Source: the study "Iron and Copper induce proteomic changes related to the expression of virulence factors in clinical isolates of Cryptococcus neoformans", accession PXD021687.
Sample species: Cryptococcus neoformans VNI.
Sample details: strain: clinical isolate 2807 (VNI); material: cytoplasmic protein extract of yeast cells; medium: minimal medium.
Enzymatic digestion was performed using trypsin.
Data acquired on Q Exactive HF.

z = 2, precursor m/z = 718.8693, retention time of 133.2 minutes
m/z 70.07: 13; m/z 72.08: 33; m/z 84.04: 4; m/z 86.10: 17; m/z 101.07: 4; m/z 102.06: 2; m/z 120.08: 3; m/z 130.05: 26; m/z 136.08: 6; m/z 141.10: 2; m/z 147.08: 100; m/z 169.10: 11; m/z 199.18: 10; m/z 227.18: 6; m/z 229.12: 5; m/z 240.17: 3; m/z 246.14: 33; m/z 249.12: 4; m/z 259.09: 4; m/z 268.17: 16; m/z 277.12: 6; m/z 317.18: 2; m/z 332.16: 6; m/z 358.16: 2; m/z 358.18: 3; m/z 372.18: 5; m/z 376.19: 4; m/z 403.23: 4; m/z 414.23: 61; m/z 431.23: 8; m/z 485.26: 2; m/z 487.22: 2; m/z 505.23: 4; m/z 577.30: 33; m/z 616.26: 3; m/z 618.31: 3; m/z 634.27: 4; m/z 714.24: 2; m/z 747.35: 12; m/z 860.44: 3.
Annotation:
* 70.07 = immonium P
* 72.08 = immonium V
* 84.04 = immonium E-18
* 86.10 = immonium L/I
* 101.07 = immonium Q
* 102.06 = a1
* 120.08 = immonium F
* 130.05 = y1-17
* 136.08 = immonium Y
* 141.10 = internal-PA-28
* 147.08 = y1
* 169.10 = internal-PA
* 199.18 = internal-LI-28
* 227.18 = internal-LI
* 229.12 = y2-17
* 246.14 = y2
* 249.12 = a2
* 259.09 = internal-EE
* 268.17 = internal-PAV
* 277.12 = b2
* 317.18 = y3
* 332.16 = internal-YPA
* 358.16 = internal-VEE
* 358.18 = b3-18
* 372.18 = internal-EEL
* 376.19 = b3
* 414.23 = y4
* 431.23 = internal-YPAV
* 485.26 = internal-EELI
* 487.22 = b4-18
* 505.23 = b4
* 577.30 = y5
* 616.26 = b5-18
* 634.27 = b5
* 747.35 = b6
* 860.44 = b7
Sequence: EFVEELIYPAVQ
Match confidence: 0.99
Close rivals: none in contention
Modified residues: none
Elemental formula: C68H101N13O21
Theoretical neutral mass: 1435.7235 Da
Error: +0.4 ppm
Backbone bonds with an ion: 10 of 11
Protein match: Argininosuccinate synthase (CNAG_00930, J9VRF4)
Measured neutral mass: 1435.724 Da
Residues the ladder does not order: E1-F2